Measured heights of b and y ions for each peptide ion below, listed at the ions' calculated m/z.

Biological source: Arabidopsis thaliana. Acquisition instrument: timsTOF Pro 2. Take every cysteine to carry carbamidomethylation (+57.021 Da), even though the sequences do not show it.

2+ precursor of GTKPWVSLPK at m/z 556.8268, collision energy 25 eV
966.5407 (0.058) "b9"
869.4880 (0.506) "b8"
826.4822 (0.949) "y7"
756.4039 (0.468) "b7"
729.4294 (0.410) "y6"
669.3719 (0.308) "b6"
543.3501 (0.609) "y5"
444.2816 (0.654) "y4"
244.1656 (1.000) "y2"

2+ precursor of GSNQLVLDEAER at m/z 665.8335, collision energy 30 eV
1072.5634 (0.449) "y9"
944.5048 (0.620) "y8"
831.4207 (0.839) "y7"
827.4258 (0.182) "b8"
732.3522 (1.000) "y6"
712.3988 (0.679) "b7"
619.2682 (0.839) "y5"
599.3148 (0.855) "b6"
504.2412 (0.765) "y4"
500.2463 (0.695) "b5"
387.1623 (0.797) "b4"
375.1987 (0.711) "y3"

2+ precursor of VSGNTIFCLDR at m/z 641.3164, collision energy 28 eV
1182.5571 (0.638) "y10"
1095.5251 (0.323) "y9"
924.4608 (0.590) "y7"
823.4131 (0.449) "y6"
719.3723 (0.543) "b7"
710.3290 (0.543) "y5"
572.3038 (1.000) "b6"
563.2606 (0.551) "y4"
459.2198 (0.614) "b5"
403.2299 (0.346) "y3"

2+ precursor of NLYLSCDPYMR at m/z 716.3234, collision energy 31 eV
1204.5126 (0.125) "y9"
1041.4492 (0.418) "y8"
928.3652 (1.000) "y7"
866.3713 (0.370) "b7"
841.3331 (0.582) "y6"
681.3025 (0.696) "y5"
566.2755 (0.223) "y4"
504.2816 (0.679) "b4"
391.1976 (0.668) "b3"

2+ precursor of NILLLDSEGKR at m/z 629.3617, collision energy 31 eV
1030.5891 (0.645) "y9"
917.5051 (0.477) "y8"
804.4210 (0.738) "y7"
691.3369 (0.430) "y6"
682.4134 (1.000) "b6"
576.3100 (0.682) "y5"
454.3024 (0.878) "b4"
360.2354 (0.346) "y3"

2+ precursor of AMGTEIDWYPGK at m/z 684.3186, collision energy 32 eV
1165.5524 (0.512) "y10"
1007.4833 (0.616) "y8"
904.3869 (0.400) "b8"
878.4407 (0.168) "y7"
765.3566 (0.160) "y6"
650.3297 (0.808) "y5"
464.2504 (1.000) "y4"
301.1870 (0.928) "y3"
204.1343 (0.656) "y2"

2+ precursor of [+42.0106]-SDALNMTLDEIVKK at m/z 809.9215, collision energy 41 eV
1190.6449 (0.602) "y10"
1076.6021 (0.250) "y9"
945.5615 (0.449) "y8"
844.5139 (0.306) "y7"
731.4298 (0.173) "y6"
674.2814 (0.245) "b6"
616.4028 (1.000) "y5"
543.2409 (0.265) "b5"
429.1980 (0.515) "b4"
316.1139 (0.500) "b3"
245.0768 (0.755) "b2"

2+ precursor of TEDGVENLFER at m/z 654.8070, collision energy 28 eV
1078.5164 (0.798) "y9"
963.4894 (0.161) "y8"
906.4680 (0.177) "y7"
807.3995 (1.000) "y6"
678.3569 (0.371) "y5"
451.2299 (0.791) "y3"
403.1460 (0.702) "b4"
346.1245 (0.693) "b3"